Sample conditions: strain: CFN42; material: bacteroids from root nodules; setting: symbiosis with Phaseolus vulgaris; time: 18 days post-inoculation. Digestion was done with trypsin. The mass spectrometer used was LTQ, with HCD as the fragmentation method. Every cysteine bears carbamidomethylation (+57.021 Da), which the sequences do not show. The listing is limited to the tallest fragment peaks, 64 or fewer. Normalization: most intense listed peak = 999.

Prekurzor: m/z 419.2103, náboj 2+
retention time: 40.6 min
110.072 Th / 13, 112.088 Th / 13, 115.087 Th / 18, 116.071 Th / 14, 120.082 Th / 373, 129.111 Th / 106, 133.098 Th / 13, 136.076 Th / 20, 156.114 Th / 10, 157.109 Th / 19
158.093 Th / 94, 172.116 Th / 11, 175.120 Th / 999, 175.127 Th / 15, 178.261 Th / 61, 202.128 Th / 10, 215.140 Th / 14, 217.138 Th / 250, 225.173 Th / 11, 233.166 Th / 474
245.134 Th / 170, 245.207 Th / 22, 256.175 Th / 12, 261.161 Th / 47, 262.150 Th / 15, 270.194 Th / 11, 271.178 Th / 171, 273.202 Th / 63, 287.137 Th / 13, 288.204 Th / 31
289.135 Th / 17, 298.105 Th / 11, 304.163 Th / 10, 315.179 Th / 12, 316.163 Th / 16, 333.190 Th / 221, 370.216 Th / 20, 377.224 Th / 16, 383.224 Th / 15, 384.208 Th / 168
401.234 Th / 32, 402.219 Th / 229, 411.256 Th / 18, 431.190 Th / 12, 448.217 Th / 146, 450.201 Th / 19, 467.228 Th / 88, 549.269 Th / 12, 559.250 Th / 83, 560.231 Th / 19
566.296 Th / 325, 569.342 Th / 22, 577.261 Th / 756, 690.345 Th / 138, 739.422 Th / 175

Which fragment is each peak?
* 175.12 = y(1) +R
* 262.15 = y(2) +S
* 333.19 = y(3) +A
* 448.22 = y(4) +D
* 577.26 = y(5) +E
* 289.14 = y(5)(2+)
* 690.35 = y(6) +I
* 261.16 = b(2) +FI
* 157.11 = y(1)-H2O
* 158.09 = y(1)-NH3
* 315.18 = y(3)-H2O
* 316.16 = y(3)-NH3
* 431.19 = y(4)-NH3
* 559.25 = y(5)-H2O
* 560.23 = y(5)-NH3
* 233.17 = a(2)
* 112.09 = Imm-R-NH3
* 120.08 = Imm-F

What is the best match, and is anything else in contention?
FIEDASR
Reliability: very strong, 99%

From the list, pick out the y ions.
y1, y2, y3, y4, y5 and y6.